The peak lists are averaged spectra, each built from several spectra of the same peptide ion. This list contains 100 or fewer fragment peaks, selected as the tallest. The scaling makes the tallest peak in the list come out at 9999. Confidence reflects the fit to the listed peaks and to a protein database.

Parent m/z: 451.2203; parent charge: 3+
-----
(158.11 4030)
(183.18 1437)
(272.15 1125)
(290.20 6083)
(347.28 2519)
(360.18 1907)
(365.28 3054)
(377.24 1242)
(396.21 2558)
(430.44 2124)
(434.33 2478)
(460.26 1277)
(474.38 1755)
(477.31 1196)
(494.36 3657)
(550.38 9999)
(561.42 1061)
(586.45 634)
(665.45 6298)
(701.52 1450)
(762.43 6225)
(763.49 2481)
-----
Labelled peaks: 158.11 y1-NH3, 494.36 y7^2 or b4, 365.28 b3 or y5^2, 347.28 b3-H2O, 434.33 y3-NH3, 183.18 b3^2, 477.31 b4-NH3
Assignment: NIHEEMFYLR [85%]
Modifications: none; Molecular formula: C61H90N16O17S; Calculated mass: 1350.6391 Da; Residues the ladder does not order: N1-H3, E4-R10

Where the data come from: Material from Zea mays was analysed. Fragmentation was carried out by HCD. Expect fragment mass errors of up to 0.5 m/z.